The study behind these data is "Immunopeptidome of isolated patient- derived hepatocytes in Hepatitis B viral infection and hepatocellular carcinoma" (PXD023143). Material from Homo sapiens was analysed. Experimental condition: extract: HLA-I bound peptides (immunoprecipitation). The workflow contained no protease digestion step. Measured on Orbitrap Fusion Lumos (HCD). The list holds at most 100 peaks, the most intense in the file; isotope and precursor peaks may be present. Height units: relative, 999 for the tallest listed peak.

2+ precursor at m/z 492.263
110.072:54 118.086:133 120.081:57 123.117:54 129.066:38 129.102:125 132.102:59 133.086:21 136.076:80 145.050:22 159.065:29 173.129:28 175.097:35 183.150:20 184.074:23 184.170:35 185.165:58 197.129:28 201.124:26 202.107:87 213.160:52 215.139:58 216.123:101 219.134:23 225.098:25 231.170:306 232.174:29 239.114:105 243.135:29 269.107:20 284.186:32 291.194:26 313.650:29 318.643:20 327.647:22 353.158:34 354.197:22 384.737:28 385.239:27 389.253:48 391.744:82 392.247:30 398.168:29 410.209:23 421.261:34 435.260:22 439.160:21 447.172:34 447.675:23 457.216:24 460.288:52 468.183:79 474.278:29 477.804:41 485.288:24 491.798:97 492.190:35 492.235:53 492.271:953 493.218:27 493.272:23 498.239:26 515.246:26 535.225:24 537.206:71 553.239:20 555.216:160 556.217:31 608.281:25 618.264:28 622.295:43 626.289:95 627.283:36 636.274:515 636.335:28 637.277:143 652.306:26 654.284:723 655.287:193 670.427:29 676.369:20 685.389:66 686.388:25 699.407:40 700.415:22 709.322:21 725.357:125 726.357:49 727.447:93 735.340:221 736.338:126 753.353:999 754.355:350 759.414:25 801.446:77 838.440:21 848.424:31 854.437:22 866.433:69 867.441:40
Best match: THNDSVVIV
Estimated confidence: 0.99
Bonds covered: 7 of 8 | Protein: E3 ubiquitin-protein ligase RNF4 (RNF4, P78317) | Position in protein: 62-70
Fragment matches:
immonium H: 110.072
y1: 118.086
y2-H2O: 213.160
y2: 231.170
y2 isotope: 232.174
b2: 239.114
b5-H2O++: 269.107
b6-H2O++: 318.643
b6++: 327.647
b3: 353.158
b4: 468.183
b5-H2O: 537.206
b5: 555.216
b5 isotope: 556.217
a6: 626.289
b6-H2O: 636.274
b6-H2O isotope: 637.277
b6: 654.284
b6 isotope: 655.287
a7: 725.357
a7 isotope: 726.357
b7-H2O: 735.340
b7-H2O isotope: 736.338
b7: 753.353
b7 isotope: 754.355
a8: 838.440
b8-H2O: 848.424
b8: 866.433
b8 isotope: 867.441